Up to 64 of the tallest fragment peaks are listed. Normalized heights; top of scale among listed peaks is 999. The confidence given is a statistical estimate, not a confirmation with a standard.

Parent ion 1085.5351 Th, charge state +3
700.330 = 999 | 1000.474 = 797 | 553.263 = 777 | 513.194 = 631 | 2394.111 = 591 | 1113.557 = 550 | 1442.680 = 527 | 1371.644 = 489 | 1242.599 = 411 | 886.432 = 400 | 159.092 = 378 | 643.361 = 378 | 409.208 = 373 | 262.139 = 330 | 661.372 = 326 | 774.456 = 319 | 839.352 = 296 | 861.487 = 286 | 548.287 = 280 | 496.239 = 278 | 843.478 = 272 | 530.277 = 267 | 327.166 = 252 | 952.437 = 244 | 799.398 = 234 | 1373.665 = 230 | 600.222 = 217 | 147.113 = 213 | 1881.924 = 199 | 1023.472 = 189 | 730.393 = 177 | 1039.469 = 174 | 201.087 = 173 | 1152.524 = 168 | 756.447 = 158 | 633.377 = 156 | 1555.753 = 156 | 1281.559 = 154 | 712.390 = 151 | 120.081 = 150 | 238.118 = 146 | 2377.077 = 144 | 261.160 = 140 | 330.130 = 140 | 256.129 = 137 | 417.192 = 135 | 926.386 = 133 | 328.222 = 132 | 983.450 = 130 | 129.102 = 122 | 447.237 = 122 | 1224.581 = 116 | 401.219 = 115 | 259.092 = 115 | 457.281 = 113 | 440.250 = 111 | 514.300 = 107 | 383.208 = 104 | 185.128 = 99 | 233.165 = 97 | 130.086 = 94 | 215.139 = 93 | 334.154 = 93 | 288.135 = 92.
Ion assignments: y1 +K = 147.113, y2 +D = 262.139, y3 +F = 409.208, y4 +S = 496.239, y5 +G = 553.263, y6 +F = 700.330, y7 +V = 799.398, y8 +S = 886.432, y9 +N = 1000.474, y10 +I = 1113.557, y11 +E = 1242.599, y12 +E = 1371.644, y13 +A = 1442.680, y14 +L = 1555.753, y18 = 1881.924, y24 = 2394.111, b2 +LF = 261.160, b3 +W = 447.237, b4 +T = 548.287, b5 +L = 661.372, b6 +L = 774.456, b7 +S = 861.487, b13 = 1373.665, y1-18 = 129.102, y1-17 = 130.086, y9-17 = 983.450, y11-18 = 1224.581, y24-17 = 2377.077, b4-18 = 530.277, b5-18 = 643.361, b6-18 = 756.447, b7-18 = 843.478, a2 = 233.165, a5 = 633.377, internal-AL = 185.128, internal-AE = 201.087, internal-TL = 215.139, internal-PTG-18 = 238.118, internal-PTG = 256.129, internal-EE = 259.092, internal-WT = 288.135, internal-PTGA = 327.166, internal-TLL = 328.222, internal-AEE = 330.130, internal-FW = 334.154, internal-WTL-18 = 383.208, internal-WTL = 401.219, internal-PTGAL = 440.250, internal-PN(deam)GGGE = 513.194, internal-WTLL = 514.300, immonium F = 120.081, immonium W = 159.092
Best hit: LFWTLLSPN(deam)GGGEPTGALAEEINSVFGSFDK (fairly high, 90%)
Calculated monoisotopic mass: 3253.5819 Da; Error: +0.5 ppm; Share of listed intensity explained: 87%; Cleavages seen: 21 of 30; Protein match: Superoxide dismutase [Mn] (sodA, P54375); Residues the ladder does not order: L1-F2, P8-E13, P14-A17

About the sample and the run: Sampled organism(s): Bacillus subtilis subsp. subtilis str. 168. Protein cleavage by trypsin. Instrument = Q Exactive.